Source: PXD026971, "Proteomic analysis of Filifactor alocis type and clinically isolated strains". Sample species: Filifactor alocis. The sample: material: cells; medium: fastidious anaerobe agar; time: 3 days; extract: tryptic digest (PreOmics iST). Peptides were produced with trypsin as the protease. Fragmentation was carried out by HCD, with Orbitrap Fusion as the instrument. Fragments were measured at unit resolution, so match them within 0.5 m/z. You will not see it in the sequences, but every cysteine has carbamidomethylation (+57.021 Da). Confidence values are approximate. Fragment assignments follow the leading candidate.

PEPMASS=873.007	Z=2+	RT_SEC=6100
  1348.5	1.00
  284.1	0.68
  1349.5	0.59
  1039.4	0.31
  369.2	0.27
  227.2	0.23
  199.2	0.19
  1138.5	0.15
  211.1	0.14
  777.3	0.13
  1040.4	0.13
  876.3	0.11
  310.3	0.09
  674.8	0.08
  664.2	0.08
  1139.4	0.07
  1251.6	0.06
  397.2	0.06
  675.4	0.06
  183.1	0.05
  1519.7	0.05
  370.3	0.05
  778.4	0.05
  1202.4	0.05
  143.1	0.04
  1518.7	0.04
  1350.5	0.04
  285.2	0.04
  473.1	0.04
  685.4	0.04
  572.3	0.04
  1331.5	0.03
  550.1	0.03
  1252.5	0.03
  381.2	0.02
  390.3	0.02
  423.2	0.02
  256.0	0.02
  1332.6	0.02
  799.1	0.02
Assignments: 390.3 (y4); 550.1 (y5 +C); 664.2 (y6 +N); 777.3 (y7 +L); 876.3 (y8 +V); 1039.4 (y9 +Y); 1138.5 (y10 +V); 1251.6 (y11 +L); 1348.5 (y12 +P); 674.8 (y12++); 1518.7 (y14 +GI); 227.2 (b2 +IL); 284.1 (b3 +G); 397.2 (b4 +I); 1331.5 (y12-NH3); 199.2 (a2); 256.0 (a3); 369.2 (a4); 778.4 (y7 isotope); 1040.4 (y9 isotope); 1139.4 (y10 isotope); 1252.5 (y11 isotope); 1332.6 (y12-NH3 isotope); 1349.5 (y12 isotope); 1519.7 (y14 isotope)
Peptide call: ILGIPLVYVLNCSGVK
Chance of being right: 99%
Bond coverage: 11 of 15
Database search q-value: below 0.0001
Protein match: Glutaconyl-CoA decarboxylase subunit alpha (gcdA, D6GTN3)
Residues: 138-153
Protein's organism: Filifactor alocis
Observed mass: 1743.999 Da
Order not shown by the fragments: S13-K16